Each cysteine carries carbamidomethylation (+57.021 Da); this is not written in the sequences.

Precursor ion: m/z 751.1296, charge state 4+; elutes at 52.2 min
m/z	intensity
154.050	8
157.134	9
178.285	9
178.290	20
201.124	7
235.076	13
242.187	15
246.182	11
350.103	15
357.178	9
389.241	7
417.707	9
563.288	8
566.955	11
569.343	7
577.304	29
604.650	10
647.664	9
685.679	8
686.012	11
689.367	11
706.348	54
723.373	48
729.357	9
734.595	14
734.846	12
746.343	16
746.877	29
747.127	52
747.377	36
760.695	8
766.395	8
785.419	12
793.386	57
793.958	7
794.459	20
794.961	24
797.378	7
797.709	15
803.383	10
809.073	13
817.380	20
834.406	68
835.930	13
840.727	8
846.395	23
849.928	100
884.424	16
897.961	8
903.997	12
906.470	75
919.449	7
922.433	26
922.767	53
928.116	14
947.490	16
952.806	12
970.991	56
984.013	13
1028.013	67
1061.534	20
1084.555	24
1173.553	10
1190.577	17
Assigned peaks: 849.928 b15^2; 906.470 b16^2; 834.406 y7; 1028.013 b18^2; 793.386 b14^2; 970.991 b17^2; 706.348 y6; 747.127 precursor-NH3^4 isotope; 723.373 b19^3; 747.377 precursor-NH3^4 2nd isotope; 746.877 precursor-NH3^4; 577.304 y5; 1084.555 b19^2; 817.380 y7-NH3; 1061.534 y9; 1190.577 y10; 947.490 y8; 809.073 b21^3; 785.419 b7; 246.182 y2; 566.955 b15^3; 686.012 b18^3 isotope; 604.650 b16^3; 417.707 y7^2; 647.664 b17^3; 729.357 b13^2; 357.178 int(DQL); 685.679 b18^3; 897.961 b16-NH3^2; 569.343 b5; 919.449 b24^3; 389.241 y3
Best hit: RAVIESENSAERDQLLENLQEGME(me)VK 80%; RAVIESENSAERDQLLENLQE(me)GMEVK 5%
These differ only in where the modification sits.
Protein match: Small ribosomal subunit protein bS1 (rpsA, P0AG69)
Protein positions: 171-196
Neutral mass: 3000.489 Da

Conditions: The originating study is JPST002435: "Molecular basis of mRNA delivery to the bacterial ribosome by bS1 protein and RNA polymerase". The sample originates from Escherichia coli. Sample conditions: fraction: peptide SEC fraction 7. Proteolysis: trypsin. Tandem mass spectra were obtained on Orbitrap Fusion Lumos by means of HCD fragmentation.